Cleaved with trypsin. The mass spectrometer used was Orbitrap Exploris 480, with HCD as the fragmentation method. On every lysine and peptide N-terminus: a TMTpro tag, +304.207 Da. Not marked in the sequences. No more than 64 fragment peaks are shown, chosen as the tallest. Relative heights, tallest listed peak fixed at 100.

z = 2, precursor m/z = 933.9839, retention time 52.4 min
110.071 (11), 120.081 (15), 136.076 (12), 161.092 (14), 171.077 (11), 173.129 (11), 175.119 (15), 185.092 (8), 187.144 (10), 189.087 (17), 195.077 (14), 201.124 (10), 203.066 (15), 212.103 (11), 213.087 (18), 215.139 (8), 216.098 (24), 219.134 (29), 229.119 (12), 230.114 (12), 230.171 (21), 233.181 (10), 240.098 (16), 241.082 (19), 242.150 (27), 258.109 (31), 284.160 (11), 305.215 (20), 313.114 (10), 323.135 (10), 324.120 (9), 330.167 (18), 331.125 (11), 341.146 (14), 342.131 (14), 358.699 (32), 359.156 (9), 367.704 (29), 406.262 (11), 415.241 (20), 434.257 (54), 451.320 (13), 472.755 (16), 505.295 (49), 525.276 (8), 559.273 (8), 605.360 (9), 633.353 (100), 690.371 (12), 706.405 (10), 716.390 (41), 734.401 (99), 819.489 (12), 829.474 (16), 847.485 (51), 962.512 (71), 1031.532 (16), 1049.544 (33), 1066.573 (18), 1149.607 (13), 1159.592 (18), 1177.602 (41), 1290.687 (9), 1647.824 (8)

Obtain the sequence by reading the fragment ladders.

A precursor at m/z 933.9839 with charge 2+ means a neutral mass of 1865.953 Da.

b ions: N-terminus first, starting mass one proton (1.007):
b1 434.257: +433.250 = E with the terminal +304.21
b2 505.295: +71.038 = A
b3 633.353: +128.058 = Q
b4 734.401: +101.048 = T
b5 847.485: +113.084 = L/I
b6 962.512: +115.027 = D
b7 1049.544: +87.032 = S
b8 1177.602: +128.058 = Q
b9 1290.687: +113.085 = L/I
Last b ion to whole peptide (MH+, less water): 558.26 = an unresolved gap

Reading, N- to C-terminus: EAQTLDSQL(558.26 Da) (unresolved stretches are given as masses). L stands for leucine or isoleucine, which have the same mass.

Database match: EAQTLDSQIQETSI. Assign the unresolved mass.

558.26 = QETSI (calculated 558.265)
The whole peptide comes to 1865.954 Da, against 1865.953 measured.

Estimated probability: 0.99
Peak annotations: {"y2": 219.134, "y6": 690.371, "b1": 434.257, "b2": 505.295, "b3": 633.353, "b4": 734.401, "b5": 847.485, "b6": 962.512, "b7": 1049.544, "b8": 1177.602, "b9": 1290.687, "y2-H2O": 201.124, "y5-H2O": 559.273, "b4-H2O": 716.390, "b5-H2O": 829.474, "b7-H2O": 1031.532, "b8-H2O": 1159.592, "a1": 406.262, "a3": 605.360, "a4": 706.405, "a5": 819.489, "a8": 1149.607, "int. TS-CO": 161.092, "int. TS-H2O": 171.077, "int. TL-CO": 187.144, "int. TS": 189.087, "int. DS": 203.066, "int. QT-H2O": 212.103, "int. TL": 215.139, "int. SQ": 216.098, "int. LD": 229.119, "int. QT": 230.114, "int. QE-H2O": 240.098, "int. QI": 242.150, "int. QE": 258.109, "int. DSQ-H2O": 313.114, "int. TLD": 330.167, "int. DSQ": 331.125, "int. QET-H2O": 341.146, "int. QET": 359.156, "whole tag": 305.215}